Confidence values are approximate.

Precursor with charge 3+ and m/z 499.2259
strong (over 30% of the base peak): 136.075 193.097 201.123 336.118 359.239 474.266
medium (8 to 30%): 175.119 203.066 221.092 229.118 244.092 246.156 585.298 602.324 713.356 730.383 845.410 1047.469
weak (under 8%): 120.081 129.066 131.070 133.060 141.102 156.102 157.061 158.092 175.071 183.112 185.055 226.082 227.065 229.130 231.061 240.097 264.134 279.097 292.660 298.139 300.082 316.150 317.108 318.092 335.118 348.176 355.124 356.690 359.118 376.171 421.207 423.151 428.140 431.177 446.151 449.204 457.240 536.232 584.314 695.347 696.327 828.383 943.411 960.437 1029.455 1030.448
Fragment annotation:
193.097  a2
201.123  int. IS
136.075  Imm-Y
474.266  y4
336.118  b3
359.239  y3
246.156  y2
602.324  y5
175.119  y1
221.092  b2
1047.469  y9
713.356  y6-NH3
585.298  y5-NH3
845.410  y7
229.118  int. DI
203.066  int. SD
244.092  int. DQ
730.383  y6
960.437  y8
318.092  int. SDD
279.097  int. YD
229.130  y2-NH3
1030.448  y9-NH3
421.207  a4
828.383  y7-NH3
292.660  y5-H2O²⁺
175.071  int. SD-CO
158.092  y1-NH3
1029.455  y9-H2O
231.061  int. DD
316.150  int. DIS
446.151  int. SDDQ
449.204  b4
359.118  int. DDQ
584.314  y5-H2O
185.055  int. SD-H2O
457.240  y4-NH3
183.112  int. IS-H2O
431.177  int. DISD
356.690  y6-H2O²⁺
298.139  int. DIS-H2O
300.082  int. SDD-H2O
943.411  y8-NH3
536.232  b5
Sequence: GYDISDDQQDIAR, 99%
Calculated monoisotopic mass: 1494.6587 Da | Mass error: -1.9 ppm | Cleavages seen: 11 of 12 | Neutral mass: 1494.656 Da | Termini: one end was not made by the enzyme | Order not shown by the fragments: G1-Y2

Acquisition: Organism of origin: Marchantia polymorpha. Digested with trypsin. Precursors were fragmented using HCD; instrument: Orbitrap Exploris 480.